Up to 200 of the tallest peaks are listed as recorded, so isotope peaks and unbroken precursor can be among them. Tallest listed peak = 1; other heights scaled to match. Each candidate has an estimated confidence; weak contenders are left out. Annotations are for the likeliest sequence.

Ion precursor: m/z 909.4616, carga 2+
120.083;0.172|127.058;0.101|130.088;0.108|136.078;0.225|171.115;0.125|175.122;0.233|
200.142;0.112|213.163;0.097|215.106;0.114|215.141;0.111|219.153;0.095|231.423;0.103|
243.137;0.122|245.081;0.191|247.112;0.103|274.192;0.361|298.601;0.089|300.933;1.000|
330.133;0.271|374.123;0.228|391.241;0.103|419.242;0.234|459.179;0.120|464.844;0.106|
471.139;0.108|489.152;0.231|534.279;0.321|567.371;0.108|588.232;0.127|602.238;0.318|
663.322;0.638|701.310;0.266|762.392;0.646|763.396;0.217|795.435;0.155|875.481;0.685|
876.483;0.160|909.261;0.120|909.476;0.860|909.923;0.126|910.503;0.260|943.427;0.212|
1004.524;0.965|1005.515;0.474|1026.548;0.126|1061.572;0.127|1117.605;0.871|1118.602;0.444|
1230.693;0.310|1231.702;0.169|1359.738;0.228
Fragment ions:
| m/z | ion |
|---|---|
| 175.122 | y1 |
| 274.192 | y2 |
| 534.279 | y4 |
| 663.322 | y5 |
| 762.392 | y6 |
| 875.481 | y7 |
| 1004.524 | y8 |
| 1117.605 | y9 |
| 1230.693 | y10 |
| 1359.738 | y11 |
| 215.106 | b2 |
| 330.133 | b3 |
| 459.179 | b4 |
| 701.310 | b6 |
| 213.163 | int LV |
| 215.141 | int EL-CO |
| 243.137 | int EL |
| 245.081 | int DE |
| 374.123 | int DEE |
| 489.152 | int DDEE |
| 763.396 | y6 iso1 |
| 876.483 | y7 iso1 |
| 1118.602 | y9 iso1 |
| 1231.702 | y10 iso1 |
Best match: VDDEELIELVEMEVR
Estimated confidence: 0.50
Could also be: VDDEELLELVEMEVR, probability 0.50

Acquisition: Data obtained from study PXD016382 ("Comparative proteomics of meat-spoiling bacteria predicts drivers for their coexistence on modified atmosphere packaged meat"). Sample details: material: bacterial cells; medium: meat simulation medium; time: exponential growth phase. Proteins were proteolysed with trypsin. For these measurements the instrument was Q Exactive HF-X and fragmentation was done by HCD.